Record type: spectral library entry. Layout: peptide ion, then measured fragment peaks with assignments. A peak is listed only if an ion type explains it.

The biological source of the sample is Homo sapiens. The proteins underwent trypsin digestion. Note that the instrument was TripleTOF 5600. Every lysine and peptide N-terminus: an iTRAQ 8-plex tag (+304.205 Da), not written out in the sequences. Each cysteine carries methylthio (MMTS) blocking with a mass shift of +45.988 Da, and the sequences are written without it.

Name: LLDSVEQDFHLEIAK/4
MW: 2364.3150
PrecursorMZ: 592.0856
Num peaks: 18
110.072 17 imm H
258.108 13 int. EQ
285.136 20 int. FH
305.212 17 whole tag
418.298 100 b1
451.319 47 y1
522.355 40 y2
646.398 46 b3
693.881 9 y9-18^2+
715.431 47 b4-18
733.445 47 b4
744.895 9 b10^2+
764.470 30 y4
767.424 11 y10^2+
814.488 9 b5-18
816.937 9 y11^2+
877.551 13 y5
1276.725 9 y8
ID confidence: 99%

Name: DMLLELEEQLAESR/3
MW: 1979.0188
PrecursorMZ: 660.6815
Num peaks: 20
102.055 29 imm E
158.090 16 y1-17
175.119 25 y1
262.154 40 y2
391.194 22 y3
420.235 47 b1
462.237 34 y4
523.276 16 a2
551.275 55 b2
575.313 28 y5
636.366 22 a3
664.357 65 b3
703.365 15 y6
777.440 36 b4
832.425 25 y7
906.476 100 b5
961.449 11 y8
1019.573 14 b6
1056.548 4 y9-18
1074.534 9 y9
ID confidence: 99%

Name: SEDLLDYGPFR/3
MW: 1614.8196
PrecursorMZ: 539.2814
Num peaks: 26
136.077 36 imm Y
158.095 8 y1-17
175.120 34 y1
217.134 11 int. PF-28
229.118 9 int. DL
245.129 8 int. PF
305.213 10 whole tag
392.239 17 b1
402.217 14 y3-17
419.238 13 y3
459.239 23 y4-17
476.265 59 y4
521.286 14 b2
618.291 9 b3-18
622.286 7 y5-17
636.316 100 b3
639.329 56 y5
721.406 7 a4
736.331 8 y6-18
737.322 2 y6-17
749.401 41 b4
754.357 61 y6
849.436 4 y7-18
862.485 5 b5
867.420 5 y7
977.494 10 b6
ID confidence: 99%

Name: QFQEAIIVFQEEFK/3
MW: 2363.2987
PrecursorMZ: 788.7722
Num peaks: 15
276.135 29 int. FQ
305.214 16 whole tag
433.270 49 b1
451.317 74 y1
552.350 8 a2
598.382 42 y2
709.406 11 y3-18
727.424 37 y3
837.434 35 b4
856.478 29 y4
908.470 100 b5
967.501 8 y5-17
984.528 11 y5
1021.564 98 b6
1230.670 5 y7
ID confidence: 99%

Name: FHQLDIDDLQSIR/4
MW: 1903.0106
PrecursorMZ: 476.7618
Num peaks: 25
110.073 56 imm H
173.129 41 int. SI-28
175.119 59 y1
198.088 9 int. QS-18
201.125 39 int. SI
216.096 10 int. QS
242.150 10 int. QL
243.146 8 y4-18^2+
288.205 16 y2
357.178 13 int. QLD
358.210 10 y3-17
359.202 34 b3^2+
375.236 100 y3
424.283 26 a1
452.284 87 b1
473.253 49 b5^2+
485.279 16 y4-18
503.295 82 y4
561.345 19 a2
587.323 6 b7^2+
589.336 54 b2
644.833 16 b8^2+
928.493 12 b5-17
945.520 4 b5
1288.638 1 b8
ID confidence: 99%